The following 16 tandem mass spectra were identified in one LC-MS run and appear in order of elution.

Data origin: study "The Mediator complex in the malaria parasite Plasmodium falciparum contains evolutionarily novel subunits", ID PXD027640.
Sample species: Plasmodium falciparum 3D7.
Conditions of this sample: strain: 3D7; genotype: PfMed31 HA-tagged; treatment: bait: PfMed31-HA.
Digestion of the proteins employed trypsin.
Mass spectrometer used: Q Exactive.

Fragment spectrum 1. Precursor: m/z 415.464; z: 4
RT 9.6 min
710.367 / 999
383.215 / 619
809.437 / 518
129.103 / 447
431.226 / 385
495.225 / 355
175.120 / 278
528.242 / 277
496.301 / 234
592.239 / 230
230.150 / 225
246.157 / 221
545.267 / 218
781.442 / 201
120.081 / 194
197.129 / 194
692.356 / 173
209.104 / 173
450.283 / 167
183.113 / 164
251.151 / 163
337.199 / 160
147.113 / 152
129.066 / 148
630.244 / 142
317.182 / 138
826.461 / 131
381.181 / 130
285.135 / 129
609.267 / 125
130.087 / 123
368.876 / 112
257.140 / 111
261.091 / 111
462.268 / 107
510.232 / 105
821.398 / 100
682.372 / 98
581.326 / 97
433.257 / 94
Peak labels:
mz,ion
710.367,b6+
809.437,b7+
129.103,y1-H2O+
431.226,y5-CH4SO+
495.225,y5+
592.239,y6-NH3+
230.150,y2-CH4SO+
545.267,y6-CH4SO+
781.442,a7+
692.356,b6-H2O+
450.283,b4+
183.113,b2-NH3+
337.199,b3+
147.113,y1+
317.182,y3-CH4SO+
381.181,y3+
609.267,y6+
130.087,y1-NH3+
682.372,a6+
581.326,b5+
433.257,b4-NH3+
Potential peptides:
1. KAHIMEVQINGGSM[Oxidation]K 99%
Mods: oxidation on M14 | Monoisotopic mass: 1657.8280 Da | Share of listed intensity explained: 59% | Bond coverage: 9 of 14 | Order not fixed by the main ion series: K1-H3, Q8-I9, S13-M14

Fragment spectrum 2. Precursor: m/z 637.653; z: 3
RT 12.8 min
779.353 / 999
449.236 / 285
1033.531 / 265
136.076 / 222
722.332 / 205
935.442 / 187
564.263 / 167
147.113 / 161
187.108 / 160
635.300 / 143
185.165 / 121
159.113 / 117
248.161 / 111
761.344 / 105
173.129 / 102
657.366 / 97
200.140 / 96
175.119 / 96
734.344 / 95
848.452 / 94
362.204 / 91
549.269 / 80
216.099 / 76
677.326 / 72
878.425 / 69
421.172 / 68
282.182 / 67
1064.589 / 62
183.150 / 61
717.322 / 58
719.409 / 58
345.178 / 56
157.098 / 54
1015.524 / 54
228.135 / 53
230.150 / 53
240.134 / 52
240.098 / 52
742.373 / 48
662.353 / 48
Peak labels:
mz,ion
779.353,y8+
449.236,y4+
1033.531,b10+
136.076,immonium Y
722.332,y7+
935.442,y10+
564.263,y5+
147.113,y1+
187.108,b2+
635.300,y6+
159.113,a2+
248.161,y2+
761.344,y8-H2O+
848.452,b8+
362.204,y3+
216.099,internal NT
878.425,y9+
421.172,internal YGAE
282.182,b3-H2O+
719.409,b7+
345.178,y3-NH3+
157.098,internal GV
1015.524,b10-H2O+
230.150,y2-H2O+
Potential peptides:
1. VSIKYGAEQGVGSADSNTK 99%
Mods: none | Monoisotopic mass: 1909.9381 Da | Share of listed intensity explained: 76% | Bond coverage: 13 of 18 | Order not fixed by the main ion series: V1-S2, I3-A7

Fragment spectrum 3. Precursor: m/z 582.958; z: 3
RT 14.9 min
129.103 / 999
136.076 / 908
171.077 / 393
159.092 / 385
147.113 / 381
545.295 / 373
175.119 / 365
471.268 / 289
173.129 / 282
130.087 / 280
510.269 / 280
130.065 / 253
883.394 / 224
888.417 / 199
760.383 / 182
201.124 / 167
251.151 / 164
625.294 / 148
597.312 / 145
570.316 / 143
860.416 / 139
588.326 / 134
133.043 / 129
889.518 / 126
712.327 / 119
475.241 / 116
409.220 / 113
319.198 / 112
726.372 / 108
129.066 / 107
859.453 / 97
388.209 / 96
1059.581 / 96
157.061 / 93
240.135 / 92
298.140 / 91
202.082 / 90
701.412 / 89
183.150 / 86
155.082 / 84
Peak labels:
mz,ion
136.076,immonium Y
175.119,y1+
510.269,y4+
883.394,y8+
251.151,b2+
625.294,y5+
570.316,b5-H2O+
588.326,b5+
712.327,y6+
475.241,b4+
409.220,y3+
388.209,b3+
701.412,b6+
Potential peptides:
1. IHHSILYGNSDTSFR 99%
Mods: none | Monoisotopic mass: 1745.8485 Da | Share of listed intensity explained: 33% | Bond coverage: 11 of 14 | Order not fixed by the main ion series: I1-H2, G8-N9, S13-F14

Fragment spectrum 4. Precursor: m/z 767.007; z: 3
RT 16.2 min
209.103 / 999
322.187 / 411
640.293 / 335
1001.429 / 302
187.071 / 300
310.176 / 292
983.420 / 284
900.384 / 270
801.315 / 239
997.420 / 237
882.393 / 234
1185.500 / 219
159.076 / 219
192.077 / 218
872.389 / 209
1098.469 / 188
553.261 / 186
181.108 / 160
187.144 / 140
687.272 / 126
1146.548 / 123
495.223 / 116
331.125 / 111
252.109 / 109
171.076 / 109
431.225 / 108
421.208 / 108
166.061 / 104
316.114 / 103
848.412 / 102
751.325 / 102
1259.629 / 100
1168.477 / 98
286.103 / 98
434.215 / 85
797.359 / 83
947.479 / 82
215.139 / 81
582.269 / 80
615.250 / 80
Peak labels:
mz,ion
209.103,internal AH
640.293,y5+
1001.429,b9+
187.071,b2+
310.176,y2+
983.420,b9-H2O+
900.384,b8+
801.315,b7+
997.420,y8+
882.393,y7+
1185.500,y10+
159.076,a2+
872.389,a8+
1098.469,y9+
553.261,y4+
181.108,internal AH-CO
187.144,internal TL-CO
687.272,b6+
331.125,internal TDN
252.109,internal HN
421.208,y3-H2O+
316.114,b3+
751.325,y6-NH3+
1168.477,y10-NH3+
215.139,internal TL
Potential peptides:
1. GEEYAHNVTLSTDNQSNEYK 99%
Mods: none | Monoisotopic mass: 2298.0036 Da | Share of listed intensity explained: 75% | Bond coverage: 13 of 19 | Order not fixed by the main ion series: G1-E2, Y4-H6, N14-Q15, N17-E18, Y19-K20

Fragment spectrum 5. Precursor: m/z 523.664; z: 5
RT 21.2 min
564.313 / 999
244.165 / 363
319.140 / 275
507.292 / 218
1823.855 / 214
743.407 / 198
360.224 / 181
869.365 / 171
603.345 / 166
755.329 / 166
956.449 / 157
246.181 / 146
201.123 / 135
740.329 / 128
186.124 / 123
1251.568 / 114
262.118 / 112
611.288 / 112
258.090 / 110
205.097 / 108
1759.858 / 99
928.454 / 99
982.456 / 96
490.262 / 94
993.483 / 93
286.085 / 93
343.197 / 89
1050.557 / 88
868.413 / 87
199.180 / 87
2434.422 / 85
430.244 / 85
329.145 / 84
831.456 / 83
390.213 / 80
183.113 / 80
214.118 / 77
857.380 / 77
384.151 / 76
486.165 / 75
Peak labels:
mz,ion
564.313,y5+
319.140,internal GFN
507.292,y4+
1823.855,b16+
360.224,y3+
956.449,b8+
246.181,y2+
1759.858,b16-CH4SO+
928.454,a8+
490.262,y4-NH3+
343.197,y3-NH3+
857.380,b7+
384.151,internal PGDN
Potential peptides:
1. SVEM[Oxidation]HKEVLEEARPGDNIGFNVK 90%
Mods: oxidation on M4 | Monoisotopic mass: 2613.2857 Da | Share of listed intensity explained: 46% | Bond coverage: 7 of 22 | Order not fixed by the main ion series: S1-E7, L9-D16, N17-I18, V22-K23

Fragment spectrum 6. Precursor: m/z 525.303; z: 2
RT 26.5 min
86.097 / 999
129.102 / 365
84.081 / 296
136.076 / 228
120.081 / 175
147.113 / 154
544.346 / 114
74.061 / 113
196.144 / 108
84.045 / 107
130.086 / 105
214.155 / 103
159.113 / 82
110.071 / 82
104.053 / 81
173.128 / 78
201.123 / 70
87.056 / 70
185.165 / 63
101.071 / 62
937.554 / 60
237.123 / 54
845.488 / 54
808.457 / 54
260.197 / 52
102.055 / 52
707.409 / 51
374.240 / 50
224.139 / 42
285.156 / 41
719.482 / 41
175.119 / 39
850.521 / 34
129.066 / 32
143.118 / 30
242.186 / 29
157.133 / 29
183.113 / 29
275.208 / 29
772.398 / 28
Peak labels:
mz,ion
86.097,immonium L/I
129.102,y1-H2O+
84.081,immonium K-NH3
136.076,immonium Y
147.113,y1+
544.346,y5+
74.061,immonium T
84.045,immonium Q-NH3
130.086,y1-NH3+
214.155,a2+
87.056,immonium N
101.071,a1+
808.457,y7+
260.197,y2+
707.409,y6+
374.240,y3+
224.139,b2-H2O+
285.156,internal GLN
242.186,y2-H2O+
772.398,b7-H2O+
Potential peptides:
1. QLTYGLNLK 99%
Mods: none | Monoisotopic mass: 1048.5917 Da | Share of listed intensity explained: 72% | Bond coverage: 6 of 8 | Order not fixed by the main ion series: Q1-L2, G5-L6

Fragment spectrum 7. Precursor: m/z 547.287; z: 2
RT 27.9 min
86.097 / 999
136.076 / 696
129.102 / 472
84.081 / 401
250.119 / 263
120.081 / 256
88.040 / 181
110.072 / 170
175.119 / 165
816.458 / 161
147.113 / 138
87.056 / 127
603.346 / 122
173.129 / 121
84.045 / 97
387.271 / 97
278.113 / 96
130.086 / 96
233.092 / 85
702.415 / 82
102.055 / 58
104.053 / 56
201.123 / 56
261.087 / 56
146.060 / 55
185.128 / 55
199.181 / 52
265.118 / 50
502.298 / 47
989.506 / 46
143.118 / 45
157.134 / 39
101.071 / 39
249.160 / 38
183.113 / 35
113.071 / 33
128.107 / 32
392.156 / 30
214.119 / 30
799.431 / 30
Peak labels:
mz,ion
86.097,immonium L/I
136.076,immonium Y
250.119,a2+
88.040,immonium D
175.119,y1+
816.458,y7+
87.056,a1+
603.346,y5+
173.129,internal VT-CO
387.271,y3+
278.113,b2+
702.415,y6+
201.123,internal VT
261.087,b2-NH3+
502.298,y4+
183.113,internal VT-H2O
392.156,b3+
214.119,internal NV
799.431,y7-NH3+
Potential peptides:
1. NYNVTDLVR 99%
Mods: none | Monoisotopic mass: 1092.5564 Da | Share of listed intensity explained: 59% | Bond coverage: 6 of 8 | Order not fixed by the main ion series: N1-Y2, L7-V8

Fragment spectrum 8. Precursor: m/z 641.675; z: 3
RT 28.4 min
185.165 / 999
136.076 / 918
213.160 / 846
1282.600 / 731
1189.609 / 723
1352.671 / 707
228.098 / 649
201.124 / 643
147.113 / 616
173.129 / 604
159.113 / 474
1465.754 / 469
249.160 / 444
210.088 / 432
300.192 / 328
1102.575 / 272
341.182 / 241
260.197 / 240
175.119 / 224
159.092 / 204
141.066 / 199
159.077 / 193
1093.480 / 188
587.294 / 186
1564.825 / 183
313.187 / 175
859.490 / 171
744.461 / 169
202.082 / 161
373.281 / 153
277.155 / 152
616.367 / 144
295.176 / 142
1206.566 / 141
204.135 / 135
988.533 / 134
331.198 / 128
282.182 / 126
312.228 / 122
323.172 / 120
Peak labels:
mz,ion
185.165,internal LV-CO
136.076,immonium Y
213.160,internal LV
1189.609,y10+
1352.671,y11+
228.098,b3-H2O+
201.124,internal SL
147.113,y1+
173.129,internal SL-CO
1465.754,y12+
249.160,internal LY-CO
300.192,internal SLV
1102.575,y9+
341.182,b4-H2O+
260.197,y2+
141.066,b2-H2O+
159.077,b2+
1564.825,y13+
859.490,y7+
744.461,y6+
202.082,internal SN
373.281,y3+
277.155,internal LY
616.367,y5+
988.533,y8+
282.182,internal SLV-H2O
Potential peptides:
1. GTSLVLYSNEDKQDLIK 99%
Mods: none | Monoisotopic mass: 1921.9997 Da | Share of listed intensity explained: 76% | Bond coverage: 13 of 16 | Order not fixed by the main ion series: G1-T2, S3-L4, Q13-D14

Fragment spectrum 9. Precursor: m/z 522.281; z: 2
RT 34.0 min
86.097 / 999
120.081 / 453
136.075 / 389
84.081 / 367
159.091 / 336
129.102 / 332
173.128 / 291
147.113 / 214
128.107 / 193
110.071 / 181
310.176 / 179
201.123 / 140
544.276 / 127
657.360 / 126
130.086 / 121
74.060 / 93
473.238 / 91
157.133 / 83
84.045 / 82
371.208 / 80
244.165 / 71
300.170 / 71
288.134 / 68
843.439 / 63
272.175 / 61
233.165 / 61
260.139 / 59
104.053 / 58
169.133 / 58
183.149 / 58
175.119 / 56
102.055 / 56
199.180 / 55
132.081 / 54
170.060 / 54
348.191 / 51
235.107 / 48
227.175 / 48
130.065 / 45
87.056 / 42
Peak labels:
mz,ion
86.097,immonium L/I
136.075,immonium Y
84.081,immonium K-NH3
159.091,immonium W
129.102,y1-H2O+
173.128,a2+
147.113,y1+
310.176,y2+
201.123,b2+
544.276,y4+
657.360,y5+
130.086,y1-NH3+
74.060,immonium T
473.238,y3+
371.208,internal WLA
300.170,internal WL
288.134,internal TW
843.439,y6+
272.175,internal WL-CO
260.139,internal TW-CO
348.191,internal LAY
235.107,internal AY
Potential peptides:
1. VTWLAYYK 99%
Mods: none | Monoisotopic mass: 1042.5488 Da | Share of listed intensity explained: 72% | Bond coverage: 6 of 7 | Order not fixed by the main ion series: V1-T2

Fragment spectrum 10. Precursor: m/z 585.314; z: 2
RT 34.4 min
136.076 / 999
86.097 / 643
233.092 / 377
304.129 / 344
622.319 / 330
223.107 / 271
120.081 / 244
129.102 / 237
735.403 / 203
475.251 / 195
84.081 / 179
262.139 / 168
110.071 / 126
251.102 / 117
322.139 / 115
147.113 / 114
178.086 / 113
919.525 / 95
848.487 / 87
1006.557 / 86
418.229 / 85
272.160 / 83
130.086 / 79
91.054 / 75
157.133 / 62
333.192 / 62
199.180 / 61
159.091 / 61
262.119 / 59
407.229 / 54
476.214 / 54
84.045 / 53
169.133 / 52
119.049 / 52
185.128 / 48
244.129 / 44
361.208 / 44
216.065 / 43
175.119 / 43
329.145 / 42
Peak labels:
mz,ion
136.076,immonium Y
86.097,immonium L/I
233.092,b2-H2O+
304.129,b3-H2O+
622.319,y6+
223.107,a2+
120.081,immonium F
129.102,y1-H2O+
735.403,y7+
475.251,y5+
84.081,immonium K-NH3
262.139,y2+
251.102,b2+
322.139,b3+
147.113,y1+
919.525,y9+
848.487,y8+
1006.557,y10+
418.229,y4+
272.160,internal SAL
130.086,y1-NH3+
157.133,internal AL-CO
262.119,internal FGG
185.128,internal AL
244.129,y2-H2O+
361.208,y3+
329.145,internal GGVD
Potential peptides:
1. YSALIFGGVDK 99%
Mods: none | Monoisotopic mass: 1168.6128 Da | Share of listed intensity explained: 86% | Bond coverage: 10 of 10 | Order not fixed by the main ion series: none

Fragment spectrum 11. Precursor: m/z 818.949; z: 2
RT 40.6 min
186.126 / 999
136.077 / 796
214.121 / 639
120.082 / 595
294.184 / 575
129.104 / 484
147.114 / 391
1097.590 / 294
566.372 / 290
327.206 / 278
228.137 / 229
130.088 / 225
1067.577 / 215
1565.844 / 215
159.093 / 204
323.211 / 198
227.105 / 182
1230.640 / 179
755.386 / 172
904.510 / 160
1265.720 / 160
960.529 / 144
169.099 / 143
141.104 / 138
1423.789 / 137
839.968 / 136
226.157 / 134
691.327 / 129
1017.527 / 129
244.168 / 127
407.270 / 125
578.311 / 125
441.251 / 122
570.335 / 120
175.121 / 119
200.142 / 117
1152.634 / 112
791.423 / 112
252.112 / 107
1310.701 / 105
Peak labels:
mz,ion
186.126,a2+
136.077,immonium Y
214.121,b2+
120.082,immonium F
294.184,y2+
129.104,y1-H2O+
147.114,y1+
1097.590,y8+
327.206,b3+
228.137,internal LN
130.088,y1-NH3+
1067.577,b9+
1230.640,b10+
904.510,b8+
960.529,y7+
1423.789,y11+
407.270,y3+
441.251,b4+
570.335,y4+
200.142,internal LN-CO
791.423,b7+
252.112,internal HN
1310.701,y10+
Potential peptides:
1. NVLNVHNLYYIFK 99%
Mods: none | Monoisotopic mass: 1635.8773 Da | Share of listed intensity explained: 72% | Bond coverage: 11 of 12 | Order not fixed by the main ion series: N1-V2

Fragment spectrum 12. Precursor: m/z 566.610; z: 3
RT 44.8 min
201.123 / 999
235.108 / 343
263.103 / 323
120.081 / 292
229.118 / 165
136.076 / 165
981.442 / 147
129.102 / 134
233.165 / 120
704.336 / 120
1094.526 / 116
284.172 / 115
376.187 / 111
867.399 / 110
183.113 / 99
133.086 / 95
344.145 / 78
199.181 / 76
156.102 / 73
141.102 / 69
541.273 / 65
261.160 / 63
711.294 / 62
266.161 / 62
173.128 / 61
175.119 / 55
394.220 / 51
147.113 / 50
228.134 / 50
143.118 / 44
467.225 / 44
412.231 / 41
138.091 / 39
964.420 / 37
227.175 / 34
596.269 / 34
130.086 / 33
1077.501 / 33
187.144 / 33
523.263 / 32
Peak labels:
mz,ion
201.123,a2+
235.108,internal DF-CO
263.103,internal DF
120.081,immonium F
229.118,b2+
136.076,immonium Y
981.442,y7+
129.102,y1-H2O+
233.165,internal FL-CO
704.336,y5+
1094.526,y8+
284.172,y2+
376.187,internal LDF
867.399,y6+
344.145,b3+
199.181,internal LL-CO
541.273,y4+
261.160,internal FL
266.161,y2-H2O+
394.220,y3-H2O+
147.113,y1+
228.134,internal LN
412.231,y3+
964.420,y7-NH3+
227.175,internal LL
130.086,y1-NH3+
1077.501,y8-NH3+
523.263,y4-H2O+
Potential peptides:
1. DLDFLLNYYEQHK 99%
Mods: none | Monoisotopic mass: 1696.8097 Da | Share of listed intensity explained: 85% | Bond coverage: 10 of 12 | Order not fixed by the main ion series: D1-L2, F4-L5

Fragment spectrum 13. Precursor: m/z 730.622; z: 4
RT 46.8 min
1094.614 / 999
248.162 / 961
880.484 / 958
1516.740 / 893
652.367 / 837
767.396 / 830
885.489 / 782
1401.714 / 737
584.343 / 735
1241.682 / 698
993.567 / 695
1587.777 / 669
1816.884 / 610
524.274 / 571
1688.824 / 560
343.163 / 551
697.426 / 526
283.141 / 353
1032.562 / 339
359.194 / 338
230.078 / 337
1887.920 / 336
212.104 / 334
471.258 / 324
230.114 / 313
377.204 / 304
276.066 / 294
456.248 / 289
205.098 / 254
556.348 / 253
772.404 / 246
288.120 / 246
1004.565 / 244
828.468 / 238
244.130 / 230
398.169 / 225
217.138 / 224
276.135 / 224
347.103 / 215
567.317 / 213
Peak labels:
mz,ion
1094.614,y9+
248.162,y2+
880.484,y7+
1516.740,y12+
652.367,y5+
767.396,y6+
885.489,b8+
1401.714,y11+
584.343,b5+
1241.682,y10+
993.567,y8+
1587.777,y13+
1816.884,y16+
524.274,y4+
1688.824,y14+
343.163,internal DNI
697.426,b6+
1032.562,b9+
359.194,y3-H2O+
230.078,internal DN
1887.920,y17+
212.104,internal GAT-H2O
471.258,b4+
230.114,internal GAT
377.204,y3+
276.066,internal DC[Carbamidomethyl]
456.248,internal DNIL
205.098,internal GF
556.348,a5+
288.120,internal TAD
1004.565,a9+
828.468,b7+
244.130,internal KD
276.135,internal GFA
347.103,internal ADC[Carbamidomethyl]
567.317,b5-NH3+
Potential peptides:
1. LKDNILMGFAGATADC[Carbamidomethyl]FTLLDKFETK 99%
Mods: carbamidomethylation on C16 | Monoisotopic mass: 2918.4558 Da | Share of listed intensity explained: 94% | Bond coverage: 20 of 25 | Order not fixed by the main ion series: L1-N4, G11-A12, T25-K26

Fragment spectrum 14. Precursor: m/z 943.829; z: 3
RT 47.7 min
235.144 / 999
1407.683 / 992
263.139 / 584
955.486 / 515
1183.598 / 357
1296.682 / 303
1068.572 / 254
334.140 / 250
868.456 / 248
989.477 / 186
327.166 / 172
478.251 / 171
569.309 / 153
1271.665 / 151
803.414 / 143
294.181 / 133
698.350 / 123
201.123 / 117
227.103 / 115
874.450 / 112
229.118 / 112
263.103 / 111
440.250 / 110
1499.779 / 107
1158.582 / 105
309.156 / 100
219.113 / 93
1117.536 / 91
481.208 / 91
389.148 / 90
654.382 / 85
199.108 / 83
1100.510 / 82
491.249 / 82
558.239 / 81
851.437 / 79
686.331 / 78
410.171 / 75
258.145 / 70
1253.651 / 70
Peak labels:
mz,ion
235.144,a2+
263.139,b2+
955.486,y8+
1183.598,y10+
1296.682,y11+
1068.572,y9+
868.456,y7+
478.251,y8++
569.309,y4+
294.181,y2+
698.350,y5+
201.123,internal IS
229.118,internal LD
440.250,internal PVKD
389.148,internal LDC[Carbamidomethyl]
654.382,internal PVKDTI
491.249,b4+
851.437,y7-NH3+
258.145,internal ISG
Potential peptides:
1. YVLDC[Carbamidomethyl]TKPVKDTILDISGLEQFFK 90%
Mods: carbamidomethylation on C5 | Monoisotopic mass: 2828.4670 Da | Share of listed intensity explained: 58% | Bond coverage: 10 of 23 | Order not fixed by the main ion series: Y1-V2, L3-D4, C5-I13, G18-L19, Q21-F22, F23-K24

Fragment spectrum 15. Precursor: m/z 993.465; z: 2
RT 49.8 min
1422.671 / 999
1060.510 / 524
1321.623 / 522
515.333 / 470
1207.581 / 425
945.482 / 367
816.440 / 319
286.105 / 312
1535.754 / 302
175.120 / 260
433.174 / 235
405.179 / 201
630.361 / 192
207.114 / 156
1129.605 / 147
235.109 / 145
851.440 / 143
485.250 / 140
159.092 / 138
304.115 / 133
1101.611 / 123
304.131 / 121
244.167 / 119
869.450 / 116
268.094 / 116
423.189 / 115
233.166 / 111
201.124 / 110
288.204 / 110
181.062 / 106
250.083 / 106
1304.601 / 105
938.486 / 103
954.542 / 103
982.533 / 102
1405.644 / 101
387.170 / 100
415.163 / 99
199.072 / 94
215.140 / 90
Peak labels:
mz,ion
1422.671,y11+
1060.510,y8+
1321.623,y10+
515.333,y4+
1207.581,y9+
945.482,y7+
816.440,y6+
286.105,b3-H2O+
1535.754,y12+
175.120,y1+
433.174,b4-H2O+
630.361,y5+
207.114,internal SF-CO
235.109,internal SF
159.092,immonium W
304.115,b3+
288.204,y2+
1304.601,y10-NH3+
1405.644,y11-NH3+
199.072,b2-H2O+
215.140,internal LT
Potential peptides:
1. ESSFLTNFDEWDNLLR 99%
Mods: none | Monoisotopic mass: 1984.9167 Da | Share of listed intensity explained: 72% | Bond coverage: 12 of 15 | Order not fixed by the main ion series: E1-S3, N13-L14

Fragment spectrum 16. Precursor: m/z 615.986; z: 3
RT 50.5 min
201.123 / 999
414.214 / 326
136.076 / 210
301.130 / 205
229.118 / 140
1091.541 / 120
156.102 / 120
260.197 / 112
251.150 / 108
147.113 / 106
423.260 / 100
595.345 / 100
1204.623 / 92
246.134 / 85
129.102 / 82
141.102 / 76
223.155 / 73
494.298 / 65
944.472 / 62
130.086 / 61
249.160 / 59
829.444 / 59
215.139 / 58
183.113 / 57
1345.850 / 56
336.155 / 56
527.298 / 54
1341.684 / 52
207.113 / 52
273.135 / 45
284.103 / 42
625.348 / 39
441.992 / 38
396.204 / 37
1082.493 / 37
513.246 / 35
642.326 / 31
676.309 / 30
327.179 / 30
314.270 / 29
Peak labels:
mz,ion
201.123,a2+
414.214,internal IYH
136.076,immonium Y
301.130,internal YH
229.118,b2+
1091.541,y9+
260.197,y2+
251.150,internal HL
147.113,y1+
423.260,y3+
595.345,y5+
1204.623,y10+
129.102,y1-H2O+
223.155,internal HL-CO
494.298,y4+
944.472,y8+
130.086,y1-NH3+
829.444,y7+
336.155,internal SFT
527.298,internal IIYH
1341.684,y11+
273.135,internal YH-CO
513.246,internal HLFD
642.326,b5+
Potential peptides:
1. DIIYHLFDSFTAYLK 99%
Mods: none | Monoisotopic mass: 1844.9349 Da | Share of listed intensity explained: 80% | Bond coverage: 11 of 14 | Order not fixed by the main ion series: D1-I2, I3-Y4, S9-F10